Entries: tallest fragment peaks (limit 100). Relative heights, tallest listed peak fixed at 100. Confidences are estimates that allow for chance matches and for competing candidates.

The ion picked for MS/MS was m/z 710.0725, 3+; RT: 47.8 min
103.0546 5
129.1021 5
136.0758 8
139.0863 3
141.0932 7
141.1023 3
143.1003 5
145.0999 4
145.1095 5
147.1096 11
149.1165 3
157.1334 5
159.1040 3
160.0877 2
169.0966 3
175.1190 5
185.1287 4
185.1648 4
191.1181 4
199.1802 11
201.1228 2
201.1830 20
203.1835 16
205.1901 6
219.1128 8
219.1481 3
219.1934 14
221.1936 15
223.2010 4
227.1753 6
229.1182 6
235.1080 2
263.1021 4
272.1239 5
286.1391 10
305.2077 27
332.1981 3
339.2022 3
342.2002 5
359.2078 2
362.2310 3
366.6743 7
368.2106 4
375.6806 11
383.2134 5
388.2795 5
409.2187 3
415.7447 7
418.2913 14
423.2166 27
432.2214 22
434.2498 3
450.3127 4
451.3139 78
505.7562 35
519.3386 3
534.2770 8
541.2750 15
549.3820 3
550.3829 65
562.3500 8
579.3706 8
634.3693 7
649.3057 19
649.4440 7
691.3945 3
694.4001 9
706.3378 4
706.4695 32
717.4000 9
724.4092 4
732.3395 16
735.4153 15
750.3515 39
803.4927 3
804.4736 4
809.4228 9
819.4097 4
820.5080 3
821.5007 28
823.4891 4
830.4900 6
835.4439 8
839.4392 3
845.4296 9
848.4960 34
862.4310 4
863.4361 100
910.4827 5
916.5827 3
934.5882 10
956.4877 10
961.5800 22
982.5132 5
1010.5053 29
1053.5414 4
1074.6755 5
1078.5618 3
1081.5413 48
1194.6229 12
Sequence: [iTRAQ8plex]-GGDDTLFALIDGVVK[iTRAQ8plex], probability 0.99
Calculated mass: 2127.2037 Da
Precursor error: -3.8 ppm
Intensity explained: 52%
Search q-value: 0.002
Protein's organism: Microcystis aeruginosa
Precursor neutral mass: 2127.196 Da
Identified fragments:
mz,ion
157.1334,int AL-CO
185.1287,int AL
191.1181,int FA-CO
199.1802,int LI-CO
201.1228,int ID-CO
219.1128,int FA
227.1753,int LI
229.1182,int ID
272.1239,int DGV
286.1391,int IDG
342.2002,int LID
362.2310,b1
451.3139,y1
534.2770,b3
550.3829,y2
649.3057,b4
649.4440,y3
706.4695,y4
732.3395,b5-H2O
750.3515,b5
803.4927,y5-H2O
804.4736,y5-NH3
821.5007,y5
835.4439,a6
845.4296,b6-H2O
863.4361,b6
916.5827,y6-H2O
934.5882,y6
982.5132,a7
1010.5053,b7
1053.5414,a8
1081.5413,b8
1194.6229,b9

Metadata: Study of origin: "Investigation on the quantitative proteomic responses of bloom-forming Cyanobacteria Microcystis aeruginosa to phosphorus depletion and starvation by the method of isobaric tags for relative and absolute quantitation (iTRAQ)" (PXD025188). Organism: Microcystis aeruginosa. Conditions of this sample: strain: FACHB-905; material: cells; medium: BG-11 with varied phosphorus; time: 7 days; mixed conditions: phosphorus 5.4 mg/L (2 replicates), 0.054 mg/L (3 replicates), 0 mg/L (3 replicates); fraction: SCX fraction 9. The protease here was trypsin. Precursors were fragmented using HCD; instrument: Q Exactive HF.